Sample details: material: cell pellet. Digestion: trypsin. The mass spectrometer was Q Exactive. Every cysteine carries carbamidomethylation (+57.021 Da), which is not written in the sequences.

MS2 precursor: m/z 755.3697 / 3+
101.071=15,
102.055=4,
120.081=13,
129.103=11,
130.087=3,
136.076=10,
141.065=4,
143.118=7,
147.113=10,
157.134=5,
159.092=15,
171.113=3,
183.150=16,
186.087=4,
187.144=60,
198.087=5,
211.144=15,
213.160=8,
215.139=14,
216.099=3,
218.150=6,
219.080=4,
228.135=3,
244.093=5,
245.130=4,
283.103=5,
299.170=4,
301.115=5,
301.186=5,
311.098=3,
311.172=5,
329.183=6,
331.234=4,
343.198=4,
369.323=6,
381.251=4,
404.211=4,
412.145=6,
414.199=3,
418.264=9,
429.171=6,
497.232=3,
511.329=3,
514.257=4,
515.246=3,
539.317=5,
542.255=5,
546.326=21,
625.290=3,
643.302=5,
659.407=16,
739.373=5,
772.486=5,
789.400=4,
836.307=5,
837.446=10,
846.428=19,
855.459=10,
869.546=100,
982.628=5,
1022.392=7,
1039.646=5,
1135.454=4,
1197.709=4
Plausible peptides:
1) M(+15.99)AEFEPDWIVAIGGGSALDAAK: good, 90%
PTMs: oxidation on M1; Elemental formula: C101H154N24O33S; Monoisotopic mass: 2263.0831 Da; Precursor error: +1.8 ppm; Share of listed intensity explained: 19%; Bonds covered: 8 of 21; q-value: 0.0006; Precursor neutral mass: 2263.087 Da; Order taken from the database: M1-A2, E3-D7, I9-I12, G14-L18, D19-A20
Matched peaks: {"immonium E": 102.055, "immonium F": 120.081, "y_1-H2O": 129.103, "y_1-NH3": 130.087, "y_1": 147.113, "immonium W": 159.092, "y_2": 218.150, "b_2": 219.080, "y_7-H2O^2": 329.183, "y_4": 404.211, "y_9": 789.400, "b_7": 836.307, "y_10": 846.428, "b_8": 1022.392}
Likely also present: TIQDGQIVIVGTGLPLIGASLAK, charge 3, m/z 755.45; its peaks: b_2 215.139, y_3 331.234, b_3 343.198, y_4 418.264, b_5 515.246, y_6 546.326, b_6 643.302, y_7 659.407, y_8 772.486, b_8 855.459, y_9 869.546, y_10 982.628, y_11 1039.646, y_13 1197.709